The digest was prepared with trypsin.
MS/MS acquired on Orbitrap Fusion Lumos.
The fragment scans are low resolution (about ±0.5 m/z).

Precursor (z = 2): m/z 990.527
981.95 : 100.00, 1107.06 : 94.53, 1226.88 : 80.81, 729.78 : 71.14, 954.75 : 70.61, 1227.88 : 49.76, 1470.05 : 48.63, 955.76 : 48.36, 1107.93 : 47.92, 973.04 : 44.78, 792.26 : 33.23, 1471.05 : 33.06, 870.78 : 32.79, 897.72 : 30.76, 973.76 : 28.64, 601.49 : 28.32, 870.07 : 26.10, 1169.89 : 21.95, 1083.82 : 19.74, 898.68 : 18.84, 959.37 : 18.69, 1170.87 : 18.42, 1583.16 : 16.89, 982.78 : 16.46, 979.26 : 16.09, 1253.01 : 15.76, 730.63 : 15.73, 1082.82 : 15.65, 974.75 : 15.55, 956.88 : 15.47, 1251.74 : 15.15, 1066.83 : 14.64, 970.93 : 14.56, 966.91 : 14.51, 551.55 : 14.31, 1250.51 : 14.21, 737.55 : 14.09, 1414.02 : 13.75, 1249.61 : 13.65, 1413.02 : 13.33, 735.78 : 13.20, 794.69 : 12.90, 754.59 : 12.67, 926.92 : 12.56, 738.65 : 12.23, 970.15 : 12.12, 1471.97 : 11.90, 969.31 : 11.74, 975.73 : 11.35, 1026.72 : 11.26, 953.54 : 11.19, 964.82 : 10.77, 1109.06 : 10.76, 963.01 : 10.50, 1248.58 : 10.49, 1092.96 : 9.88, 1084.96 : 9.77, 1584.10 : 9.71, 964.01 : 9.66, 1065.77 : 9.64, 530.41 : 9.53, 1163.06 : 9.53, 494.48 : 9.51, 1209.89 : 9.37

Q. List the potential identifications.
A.
1. QIGVLGWGSQGPAQAQNLR (99%)

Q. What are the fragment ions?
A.
- precursor-H2O 2+, 981.95
- y12, 1226.88
- y6, 729.78
- y9, 954.75
- y12 M+1, 1227.88
- y14, 1470.05
- y9 M+1, 955.76
- y15 2+, 792.26
- y14 M+1, 1471.05
- y8, 897.72
- y5, 601.49
- y11, 1169.89
- b11, 1083.82
- y11 M+1, 1170.87
- y15, 1583.16
- y6 M+1, 730.63
- y10, 1082.82
- b13, 1251.74
- b11-NH3, 1066.83
- b6-NH3, 551.55
- b7-NH3, 737.55
- y13 M+1, 1414.02
- y13, 1413.02
- y14 2+, 735.78
- b8-NH3, 794.69
- b7, 754.59
- y18 2+, 926.92
- b10, 1026.72
- b11 M+1, 1084.96
- y15 M+1, 1584.10
- b11-H2O or y10-NH3, 1065.77
- y4, 530.41
- b5-NH3, 494.48